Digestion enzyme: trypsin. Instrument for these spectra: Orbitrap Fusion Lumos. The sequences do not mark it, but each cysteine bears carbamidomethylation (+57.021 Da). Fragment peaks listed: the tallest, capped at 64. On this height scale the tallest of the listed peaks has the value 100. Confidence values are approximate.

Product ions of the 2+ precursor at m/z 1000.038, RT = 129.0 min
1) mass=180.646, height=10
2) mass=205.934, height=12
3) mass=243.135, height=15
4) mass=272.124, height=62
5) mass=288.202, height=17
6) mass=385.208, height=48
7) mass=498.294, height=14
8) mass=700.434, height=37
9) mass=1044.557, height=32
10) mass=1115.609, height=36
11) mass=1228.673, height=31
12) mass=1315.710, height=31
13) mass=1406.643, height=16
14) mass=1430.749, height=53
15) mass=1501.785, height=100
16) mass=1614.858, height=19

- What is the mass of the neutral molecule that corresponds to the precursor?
  The neutral mass is 1998.061 Da, from (m/z − 1.00728) × 2.

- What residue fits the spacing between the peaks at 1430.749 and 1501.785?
  They sit 71.036 apart, and that matches alanine (A) (residue mass 71.037).

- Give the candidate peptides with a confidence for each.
  #1 AAELIAN(deam)SLATAGDGLIELR: very high

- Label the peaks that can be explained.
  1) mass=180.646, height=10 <?>
2) mass=205.934, height=12 <?>
3) mass=243.135, height=15 <EL internal>
4) mass=272.124, height=62 <b3>
5) mass=288.202, height=17 <y2>
6) mass=385.208, height=48 <b4>
7) mass=498.294, height=14 <b5>
8) mass=700.434, height=37 <y6>
9) mass=1044.557, height=32 <y10>
10) mass=1115.609, height=36 <y11>
11) mass=1228.673, height=31 <y12>
12) mass=1315.710, height=31 <y13>
13) mass=1406.643, height=16 <?>
14) mass=1430.749, height=53 <y14>
15) mass=1501.785, height=100 <y15>
16) mass=1614.858, height=19 <y16>

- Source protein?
  Prohibitin 1 (PHB1, P35232), residues 220 to 239.

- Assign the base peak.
  The signal at m/z 1501.785 corresponds to y15, namely the last 15 residues (ANSLATAGDGLIELR), charge 1+.